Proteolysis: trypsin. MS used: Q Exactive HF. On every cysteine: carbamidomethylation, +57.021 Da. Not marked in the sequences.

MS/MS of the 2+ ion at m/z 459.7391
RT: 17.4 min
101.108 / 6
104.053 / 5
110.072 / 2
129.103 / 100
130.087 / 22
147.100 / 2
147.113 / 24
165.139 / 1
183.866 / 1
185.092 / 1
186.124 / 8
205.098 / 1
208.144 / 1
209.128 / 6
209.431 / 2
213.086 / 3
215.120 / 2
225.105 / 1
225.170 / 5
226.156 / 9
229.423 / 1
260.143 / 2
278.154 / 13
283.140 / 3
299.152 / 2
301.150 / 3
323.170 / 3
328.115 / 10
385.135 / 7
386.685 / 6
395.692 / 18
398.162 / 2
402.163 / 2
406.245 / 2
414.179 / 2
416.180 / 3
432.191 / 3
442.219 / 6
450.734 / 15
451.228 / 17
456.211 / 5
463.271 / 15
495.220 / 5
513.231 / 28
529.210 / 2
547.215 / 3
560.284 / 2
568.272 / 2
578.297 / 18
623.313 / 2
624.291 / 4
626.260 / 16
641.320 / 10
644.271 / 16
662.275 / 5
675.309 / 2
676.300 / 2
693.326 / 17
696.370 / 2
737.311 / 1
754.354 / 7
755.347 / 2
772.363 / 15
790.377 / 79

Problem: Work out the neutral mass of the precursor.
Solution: Result 917.464 Da; calc: (m/z − 1.00728) × 2.

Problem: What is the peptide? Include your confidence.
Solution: KPDDGKMK
Probability correct: 99%

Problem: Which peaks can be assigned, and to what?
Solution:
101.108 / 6 [a1]
104.053 / 5 [imm M]
110.072 / 2 [unassigned]
129.103 / 100 [y1-18]
130.087 / 22 [y1-17]
147.100 / 2 [unassigned]
147.113 / 24 [y1]
165.139 / 1 [unassigned]
183.866 / 1 [unassigned]
185.092 / 1 [internal PD-28]
186.124 / 8 [internal GK]
205.098 / 1 [unassigned]
208.144 / 1 [b2-18]
209.128 / 6 [b2-17]
209.431 / 2 [unassigned]
213.086 / 3 [internal PD]
215.120 / 2 [unassigned]
225.105 / 1 [unassigned]
225.170 / 5 [unassigned]
226.156 / 9 [b2]
229.423 / 1 [unassigned]
260.143 / 2 [y2-18]
278.154 / 13 [y2]
283.140 / 3 [unassigned]
299.152 / 2 [unassigned]
301.150 / 3 [internal DGK]
323.170 / 3 [b3-18]
328.115 / 10 [internal PDD]
385.135 / 7 [internal PDDG]
386.685 / 6 [b7^2]
395.692 / 18 [y7^2]
398.162 / 2 [unassigned]
402.163 / 2 [unassigned]
406.245 / 2 [y3]
414.179 / 2 [unassigned]
416.180 / 3 [internal DDGK]
432.191 / 3 [internal DGKM]
442.219 / 6 [unassigned]
450.734 / 15 [prec-18^2]
451.228 / 17 [prec-17^2]
456.211 / 5 [b4]
463.271 / 15 [y4]
495.220 / 5 [b5-18]
513.231 / 28 [b5]
529.210 / 2 [unassigned]
547.215 / 3 [unassigned]
560.284 / 2 [y5-18]
568.272 / 2 [unassigned]
578.297 / 18 [y5]
623.313 / 2 [b6-18]
624.291 / 4 [b6-17]
626.260 / 16 [unassigned]
641.320 / 10 [b6]
644.271 / 16 [internal PDDGKM]
662.275 / 5 [unassigned]
675.309 / 2 [y6-18]
676.300 / 2 [y6-17]
693.326 / 17 [y6]
696.370 / 2 [unassigned]
737.311 / 1 [unassigned]
754.354 / 7 [b7-18]
755.347 / 2 [b7-17]
772.363 / 15 [b7]
790.377 / 79 [y7]

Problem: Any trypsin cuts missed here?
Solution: 1 found, after K6.